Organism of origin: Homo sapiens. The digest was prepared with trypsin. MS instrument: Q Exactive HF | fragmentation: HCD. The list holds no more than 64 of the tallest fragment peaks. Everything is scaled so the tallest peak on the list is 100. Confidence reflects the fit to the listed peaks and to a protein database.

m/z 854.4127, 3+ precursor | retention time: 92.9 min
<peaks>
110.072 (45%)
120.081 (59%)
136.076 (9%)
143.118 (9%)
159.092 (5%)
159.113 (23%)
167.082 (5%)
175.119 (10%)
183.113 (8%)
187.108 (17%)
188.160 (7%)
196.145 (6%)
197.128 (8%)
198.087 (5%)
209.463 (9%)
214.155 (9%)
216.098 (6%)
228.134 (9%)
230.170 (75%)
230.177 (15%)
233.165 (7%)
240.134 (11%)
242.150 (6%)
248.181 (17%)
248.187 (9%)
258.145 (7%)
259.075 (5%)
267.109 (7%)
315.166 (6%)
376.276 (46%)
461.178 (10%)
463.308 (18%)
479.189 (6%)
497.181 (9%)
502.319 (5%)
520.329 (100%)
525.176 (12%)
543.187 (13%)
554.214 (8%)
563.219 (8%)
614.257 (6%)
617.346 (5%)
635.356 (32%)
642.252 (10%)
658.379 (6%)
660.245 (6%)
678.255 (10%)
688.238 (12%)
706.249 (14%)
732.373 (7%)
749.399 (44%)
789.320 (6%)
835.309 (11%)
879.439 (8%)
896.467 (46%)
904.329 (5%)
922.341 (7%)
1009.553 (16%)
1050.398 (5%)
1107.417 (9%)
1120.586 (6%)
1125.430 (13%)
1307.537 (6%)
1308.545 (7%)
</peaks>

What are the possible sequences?
- EM[+15.9949]EHYFSQGLSVQLFNDGSK[+229.1629] - 99%

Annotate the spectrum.
110.072: Imm-H
120.081: Imm-F
136.076: Imm-Y
159.113: SV-CO internal
187.108: SV internal
198.087: SQ-H2O internal
214.155: QL-CO internal
216.098: SQ internal
228.134: VQ internal
230.170: tag ion
240.134: GLS-H2O internal
242.150: QL internal
258.145: GLS internal
259.075: b2-H2O
267.109: EH internal
315.166: SVQ internal
376.276: y1
463.308: y2
479.189: b4-CH4SO
502.319: y3-H2O
520.329: y3
525.176: b4-H2O
543.187: b4
554.214: b9-H2O²⁺
563.219: b9²⁺
617.346: y4-H2O
635.356: y4
642.252: b5-CH4SO
678.255: a5
688.238: b5-H2O
706.249: b5
732.373: y5-NH3
749.399: y5
789.320: b6-CH4SO
835.309: b6-H2O
879.439: y6-NH3
896.467: y6
922.341: b7-H2O
1009.553: y7
1050.398: b8-H2O
1107.417: b9-H2O
1120.586: y8-NH3
1125.430: b9
1307.537: b11-H2O
1308.545: b11-H2O iso1